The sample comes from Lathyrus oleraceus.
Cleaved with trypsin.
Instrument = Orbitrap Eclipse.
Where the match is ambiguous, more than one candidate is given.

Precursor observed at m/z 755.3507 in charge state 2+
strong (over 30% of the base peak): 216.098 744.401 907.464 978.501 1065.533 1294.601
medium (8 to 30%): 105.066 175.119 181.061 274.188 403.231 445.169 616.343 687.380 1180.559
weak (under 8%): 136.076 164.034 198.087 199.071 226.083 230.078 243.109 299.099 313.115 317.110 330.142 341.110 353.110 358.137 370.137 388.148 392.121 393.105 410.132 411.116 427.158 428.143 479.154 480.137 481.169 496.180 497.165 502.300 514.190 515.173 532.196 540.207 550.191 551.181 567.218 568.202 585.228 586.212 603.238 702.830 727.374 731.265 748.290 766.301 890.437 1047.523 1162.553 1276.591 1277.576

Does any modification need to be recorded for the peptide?
No, nothing to report.

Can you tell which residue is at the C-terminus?
R (arginine).

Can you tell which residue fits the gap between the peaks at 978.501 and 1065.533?
The residue matching the gap of 87.032 is serine (S), residue mass 87.032.

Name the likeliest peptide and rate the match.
{"SQNDSAYGANVEVR": "99%"}

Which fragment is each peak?
m/z 175.119: y1
m/z 274.188: y2
m/z 403.231: y3
m/z 502.300: y4
m/z 616.343: y5
m/z 687.380: y6
m/z 744.401: y7
m/z 907.464: y8
m/z 978.501: y9
m/z 1065.533: y10
m/z 1180.559: y11
m/z 1294.601: y12
m/z 216.098: b2
m/z 330.142: b3
m/z 445.169: b4
m/z 532.196: b5
m/z 603.238: b6
m/z 766.301: b7
m/z 727.374: y7-NH3
m/z 890.437: y8-NH3
m/z 1047.523: y10-H2O
m/z 1162.553: y11-H2O
m/z 1276.591: y12-H2O
m/z 1277.576: y12-NH3
m/z 702.830: y13-H2O++
m/z 198.087: b2-H2O
m/z 199.071: b2-NH3
m/z 313.115: b3-NH3
m/z 427.158: b4-H2O
m/z 428.143: b4-NH3
m/z 514.190: b5-H2O
m/z 515.173: b5-NH3
m/z 585.228: b6-H2O
m/z 586.212: b6-NH3
m/z 748.290: b7-H2O
m/z 230.078: internal-ND
m/z 243.109: internal-QN
m/z 299.099: internal-NDS-H2O
m/z 317.110: internal-NDS
m/z 358.137: internal-QND
m/z 388.148: internal-NDSA
m/z 136.076: immonium Y

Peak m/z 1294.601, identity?
m/z: 1294.601 | Ion: y12 | Description: the last 12 residues (NDSAYGANVEVR), charge 1+

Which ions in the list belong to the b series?
b2, b3, b4, b5, b6 and b7.

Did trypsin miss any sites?
There are none.